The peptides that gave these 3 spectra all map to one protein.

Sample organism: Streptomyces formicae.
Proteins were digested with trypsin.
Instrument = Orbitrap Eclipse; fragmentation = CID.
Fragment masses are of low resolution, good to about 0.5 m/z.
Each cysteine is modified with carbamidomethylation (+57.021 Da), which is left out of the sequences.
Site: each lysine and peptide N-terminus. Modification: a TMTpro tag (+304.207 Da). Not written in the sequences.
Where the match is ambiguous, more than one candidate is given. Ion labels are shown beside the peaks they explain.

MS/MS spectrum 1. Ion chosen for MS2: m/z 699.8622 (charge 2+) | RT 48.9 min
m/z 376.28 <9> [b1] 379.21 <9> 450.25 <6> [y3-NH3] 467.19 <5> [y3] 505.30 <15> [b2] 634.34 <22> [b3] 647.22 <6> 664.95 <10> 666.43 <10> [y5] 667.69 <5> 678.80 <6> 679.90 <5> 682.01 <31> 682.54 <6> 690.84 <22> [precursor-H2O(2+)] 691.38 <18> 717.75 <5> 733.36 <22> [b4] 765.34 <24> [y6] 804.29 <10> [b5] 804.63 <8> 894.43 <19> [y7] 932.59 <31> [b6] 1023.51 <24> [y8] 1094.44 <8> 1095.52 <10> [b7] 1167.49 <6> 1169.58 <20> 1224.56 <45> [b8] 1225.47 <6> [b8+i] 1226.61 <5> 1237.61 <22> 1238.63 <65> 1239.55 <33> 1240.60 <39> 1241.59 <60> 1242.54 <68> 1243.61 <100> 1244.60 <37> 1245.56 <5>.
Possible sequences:
* AEEVAQYER (prob. 0.99)

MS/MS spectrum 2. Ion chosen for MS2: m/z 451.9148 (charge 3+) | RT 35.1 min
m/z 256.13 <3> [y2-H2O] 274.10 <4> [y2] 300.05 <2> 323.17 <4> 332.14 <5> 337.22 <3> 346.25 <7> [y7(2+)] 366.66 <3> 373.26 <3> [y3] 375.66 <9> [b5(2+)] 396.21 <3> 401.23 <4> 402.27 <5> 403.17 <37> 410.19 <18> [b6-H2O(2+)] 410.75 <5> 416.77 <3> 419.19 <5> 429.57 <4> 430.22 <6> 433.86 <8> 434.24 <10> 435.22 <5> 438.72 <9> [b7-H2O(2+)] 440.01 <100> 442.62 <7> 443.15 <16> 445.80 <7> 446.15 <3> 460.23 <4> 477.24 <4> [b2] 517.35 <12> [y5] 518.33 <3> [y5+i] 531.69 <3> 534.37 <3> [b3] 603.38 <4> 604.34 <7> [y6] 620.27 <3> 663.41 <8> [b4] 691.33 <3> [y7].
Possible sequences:
* TAGESSGSVVR (prob. 0.99)

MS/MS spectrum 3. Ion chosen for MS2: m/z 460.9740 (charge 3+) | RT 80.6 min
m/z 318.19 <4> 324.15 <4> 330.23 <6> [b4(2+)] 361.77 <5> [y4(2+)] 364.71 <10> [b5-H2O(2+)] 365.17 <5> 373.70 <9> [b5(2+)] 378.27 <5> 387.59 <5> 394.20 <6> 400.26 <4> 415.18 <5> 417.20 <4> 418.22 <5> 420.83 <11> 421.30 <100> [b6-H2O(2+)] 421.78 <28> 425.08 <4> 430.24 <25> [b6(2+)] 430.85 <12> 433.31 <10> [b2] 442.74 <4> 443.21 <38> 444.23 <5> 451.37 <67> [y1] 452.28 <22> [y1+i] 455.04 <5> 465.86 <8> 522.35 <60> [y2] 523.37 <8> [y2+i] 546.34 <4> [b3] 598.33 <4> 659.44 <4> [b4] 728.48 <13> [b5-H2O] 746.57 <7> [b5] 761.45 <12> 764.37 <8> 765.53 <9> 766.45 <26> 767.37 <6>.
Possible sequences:
* GALLSLAK (prob. 0.99)

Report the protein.
Putative DNA-binding protein (KY5_4436, A0A291QD93).

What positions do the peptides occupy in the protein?
TAGESSGSVVR (2-12), GALLSLAK (76-83), AEEVAQYER (253-261).

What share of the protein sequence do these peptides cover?
10%, that is 28 of 287 residues.